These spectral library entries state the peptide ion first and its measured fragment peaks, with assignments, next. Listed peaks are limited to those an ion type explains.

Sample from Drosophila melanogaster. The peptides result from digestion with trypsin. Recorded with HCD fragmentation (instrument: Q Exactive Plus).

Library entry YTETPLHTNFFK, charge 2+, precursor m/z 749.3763
110.072	15	imm(H)
120.081	24	imm(F)
129.103	30	y1-H2O
130.087	14	y1-NH3
136.076	93	imm(Y)
147.113	29	y1
213.087	12	internal TE-H2O
231.098	14	internal TE
237.124	43	a2
247.108	25	b2-H2O
265.119	38	b2
294.181	18	y2
376.151	29	b3-H2O
394.162	15	b3
477.199	11	b4-H2O
495.210	14	b4
502.272	29	y8++
552.796	24	y9++
608.312	14	y10-H2O++
656.340	17	y5
667.842	19	y11++
740.371	32	p-H2O++
793.399	18	y6
1003.537	100	y8
1104.584	21	y9
1204.565	9	b10
1233.628	22	y10
Confidence: very high

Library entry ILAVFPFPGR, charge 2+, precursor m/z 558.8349
86.097	100	imm(L/I)
120.081	23	imm(F)
143.118	5	internal AV-CO
171.113	5	internal AV
175.119	4	y1
185.128	7	internal LA
199.181	61	a2
219.150	3	internal VF-CO
227.176	53	b2
247.144	3	internal VF
284.197	8	internal LAV
287.161	7	y5++
298.213	39	b3
312.168	3	y3-NH3
318.181	4	internal AVF
329.194	5	y3
360.696	9	y6++
369.286	9	a4
397.281	7	b4
431.266	6	internal LAVF
476.263	3	y4
573.315	61	y5
720.384	48	y6
819.452	19	y7
890.489	43	y8
1003.575	4	y9
Confidence: very high

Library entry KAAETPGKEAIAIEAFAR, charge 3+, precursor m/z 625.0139
157.134	10	internal AI-CO
175.119	11	y1
185.128	12	internal AI
200.140	7	b2
283.177	10	internal PGK
393.225	8	y3
400.219	11	b4
447.739	11	b9-H2O++
456.743	11	b9++
464.262	27	y4
483.257	27	b5-H2O
492.262	25	b10++
501.267	27	b5
548.804	17	b11++
584.324	9	b12++
593.305	57	y5
596.341	19	internal PGKEAI
619.007	8	p-H2O+++
619.336	17	p-NH3+++
640.864	7	b13++
655.340	11	b7
686.883	23	y13++
706.389	57	y6
737.409	11	y14++
777.426	100	y7
783.436	10	b8
837.447	22	y16++
872.966	25	y17++
890.509	31	y8
961.547	22	y9
983.517	8	b10
1090.589	15	y10
Confidence: very high